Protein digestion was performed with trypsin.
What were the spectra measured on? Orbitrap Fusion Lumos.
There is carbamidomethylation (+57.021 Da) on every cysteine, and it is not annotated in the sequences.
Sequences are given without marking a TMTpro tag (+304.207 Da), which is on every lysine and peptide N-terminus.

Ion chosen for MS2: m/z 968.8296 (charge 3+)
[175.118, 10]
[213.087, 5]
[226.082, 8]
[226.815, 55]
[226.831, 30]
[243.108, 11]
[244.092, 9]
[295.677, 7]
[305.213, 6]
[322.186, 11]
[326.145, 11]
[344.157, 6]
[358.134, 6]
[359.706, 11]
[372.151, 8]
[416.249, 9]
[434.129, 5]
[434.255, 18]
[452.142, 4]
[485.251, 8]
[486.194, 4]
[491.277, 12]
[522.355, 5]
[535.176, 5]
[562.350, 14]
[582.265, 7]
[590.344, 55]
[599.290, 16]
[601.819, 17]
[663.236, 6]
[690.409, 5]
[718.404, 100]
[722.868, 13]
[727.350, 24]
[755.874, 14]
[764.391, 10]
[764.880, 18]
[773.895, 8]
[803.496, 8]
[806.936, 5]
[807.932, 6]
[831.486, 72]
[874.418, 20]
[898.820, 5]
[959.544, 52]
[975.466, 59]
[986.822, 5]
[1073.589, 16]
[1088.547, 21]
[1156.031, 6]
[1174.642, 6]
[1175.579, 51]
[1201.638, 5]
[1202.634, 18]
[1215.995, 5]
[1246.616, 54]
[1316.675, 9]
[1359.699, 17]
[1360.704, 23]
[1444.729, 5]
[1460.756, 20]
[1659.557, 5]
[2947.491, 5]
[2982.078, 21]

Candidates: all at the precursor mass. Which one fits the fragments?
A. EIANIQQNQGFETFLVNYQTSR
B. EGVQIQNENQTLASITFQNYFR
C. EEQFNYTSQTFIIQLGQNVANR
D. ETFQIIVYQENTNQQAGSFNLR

Option: B; peptide: EGVQIQNENQTLASITFQNYFR. Matched b and y ions: 2 for A, 22 for B, 2 for C and 3 for D.

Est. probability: 99%
Peak labels:
175.118 → y1
226.082 → NE-H2O internal
243.108 → QN internal
244.092 → NE internal
305.213 → cleaved tag
322.186 → y2
326.145 → NQT-H2O internal
344.157 → NQT internal
358.134 → NEN internal
372.151 → QNE internal
434.255 → b1
485.251 → y3
486.194 → QNEN internal
491.277 → b2
562.350 → a3
582.265 → y4-NH3
590.344 → b3
599.290 → y4
690.409 → a4
718.404 → b4
727.350 → y5
803.496 → a5
831.486 → b5
874.418 → y6
959.544 → b6
975.466 → y7
1073.589 → b7
1088.547 → y8
1174.642 → a8
1175.579 → y9
1202.634 → b8
1246.616 → y10
1316.675 → b9
1359.699 → y11
1360.704 → y11 13C
1444.729 → b10
1460.756 → y12